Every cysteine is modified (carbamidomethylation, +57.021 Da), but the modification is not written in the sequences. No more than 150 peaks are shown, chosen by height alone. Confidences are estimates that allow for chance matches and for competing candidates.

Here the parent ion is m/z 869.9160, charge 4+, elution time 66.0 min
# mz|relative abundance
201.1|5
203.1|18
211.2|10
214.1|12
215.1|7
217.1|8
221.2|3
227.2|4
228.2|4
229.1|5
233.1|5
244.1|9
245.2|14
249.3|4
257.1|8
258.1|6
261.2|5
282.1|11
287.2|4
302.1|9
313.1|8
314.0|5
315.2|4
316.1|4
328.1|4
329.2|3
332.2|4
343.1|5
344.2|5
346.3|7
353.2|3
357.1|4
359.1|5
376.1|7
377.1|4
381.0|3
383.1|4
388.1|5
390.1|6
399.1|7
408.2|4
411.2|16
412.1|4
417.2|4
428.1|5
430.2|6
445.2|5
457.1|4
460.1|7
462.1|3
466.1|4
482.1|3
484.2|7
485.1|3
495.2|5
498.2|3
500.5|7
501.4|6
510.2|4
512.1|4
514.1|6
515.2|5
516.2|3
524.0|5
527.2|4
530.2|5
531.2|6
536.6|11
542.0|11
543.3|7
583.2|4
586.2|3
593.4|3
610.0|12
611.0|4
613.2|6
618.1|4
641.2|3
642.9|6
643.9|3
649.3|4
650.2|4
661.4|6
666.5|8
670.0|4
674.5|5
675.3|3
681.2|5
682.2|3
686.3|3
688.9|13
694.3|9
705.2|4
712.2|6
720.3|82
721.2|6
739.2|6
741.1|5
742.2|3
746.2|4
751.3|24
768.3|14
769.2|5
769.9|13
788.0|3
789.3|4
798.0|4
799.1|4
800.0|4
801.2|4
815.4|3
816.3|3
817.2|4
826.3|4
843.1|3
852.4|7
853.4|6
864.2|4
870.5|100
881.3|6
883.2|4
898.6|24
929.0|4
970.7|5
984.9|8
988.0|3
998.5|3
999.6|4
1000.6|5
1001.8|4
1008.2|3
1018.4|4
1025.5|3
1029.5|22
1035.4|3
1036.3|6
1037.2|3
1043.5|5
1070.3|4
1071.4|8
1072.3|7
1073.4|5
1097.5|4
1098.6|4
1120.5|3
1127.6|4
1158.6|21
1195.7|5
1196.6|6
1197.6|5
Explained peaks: y3 +SM[Oxidation]K 381.0, y5 +GG 495.2, y7 +AD 681.2, y8 +S 768.3, y9 +I 881.3, b3 +VGS 244.1, b12 1071.4, b14^2+ +FL 666.5, y8-NH3 751.3, y6 or b13^2+ 610.0, y8 13C 769.2, b12 13C 1072.3
Candidate sequences:
- VGSAEETAALAAFLASEEASYITGQQISADGGSM[Oxidation]K | fairly confident
Modified residues: oxidation on M34
Molecular formula: C147H234N38O57S
Calculated monoisotopic mass: 3475.6301 Da
Bonds covered: 8 of 34

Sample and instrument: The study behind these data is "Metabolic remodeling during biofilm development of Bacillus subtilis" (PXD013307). This sample is of Bacillus subtilis subsp. subtilis NCIB 3610 = ATCC 6051 = DSM 10 origin. Conditions of this sample: strain: NCIB 3610; material: pellicle biofilm cells; time: 32 h. The proteins had been digested by trypsin. The fragmentation method was HCD. The fragment scans are low resolution (about ±0.5 m/z).